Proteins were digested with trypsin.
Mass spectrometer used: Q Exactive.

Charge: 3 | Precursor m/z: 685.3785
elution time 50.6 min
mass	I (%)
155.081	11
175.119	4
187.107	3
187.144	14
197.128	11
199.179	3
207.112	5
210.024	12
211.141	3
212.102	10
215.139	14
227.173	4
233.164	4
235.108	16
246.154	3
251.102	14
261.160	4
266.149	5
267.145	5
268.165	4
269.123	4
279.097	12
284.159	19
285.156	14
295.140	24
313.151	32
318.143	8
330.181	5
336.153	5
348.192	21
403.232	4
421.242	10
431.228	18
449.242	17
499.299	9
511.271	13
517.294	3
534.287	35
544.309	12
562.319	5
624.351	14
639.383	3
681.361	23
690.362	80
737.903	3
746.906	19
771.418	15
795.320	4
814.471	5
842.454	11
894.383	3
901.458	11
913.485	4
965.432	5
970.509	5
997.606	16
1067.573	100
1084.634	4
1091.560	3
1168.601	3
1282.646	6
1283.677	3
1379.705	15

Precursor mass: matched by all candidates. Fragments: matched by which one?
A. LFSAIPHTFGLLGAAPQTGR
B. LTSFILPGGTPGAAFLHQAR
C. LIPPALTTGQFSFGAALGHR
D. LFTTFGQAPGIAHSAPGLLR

B, sequence LTSFILPGGTPGAAFLHQAR. Counting the matched b and y ions gives 3 for A, 19 for B, 3 for C and 2 for D.

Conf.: 0.99
Peak assignments: 1067.573 y10 | 690.362 y14²⁺ | 534.287 y10²⁺ | 313.151 internal PGGT | 681.361 y14-H2O²⁺ | 746.906 y15²⁺ | 284.159 b3-H2O | 431.228 b4-H2O | 449.242 b4 | 235.108 internal SF | 1379.705 y14 | 771.418 y6 | 624.351 y5 | 187.144 a2 | 215.139 b2 | 511.271 y4 | 544.309 b5-H2O | 155.081 internal PG | 197.128 b2-H2O | 842.454 y7 | 421.242 a4 | 212.102 internal PGG | 318.143 internal TSF-H2O | 1282.646 y13 | 562.319 b5 | 970.509 y9 | 336.153 internal TSF | 207.112 internal SF-CO | 403.232 internal AAFL | 175.119 y1 | 913.485 y8 | 268.165 internal LPG | 227.173 internal IL | 737.903 y15-H2O²⁺ | 1283.677 b14 | 1168.601 y11 | 211.141 internal LP | 246.154 y2 | 199.179 internal IL-CO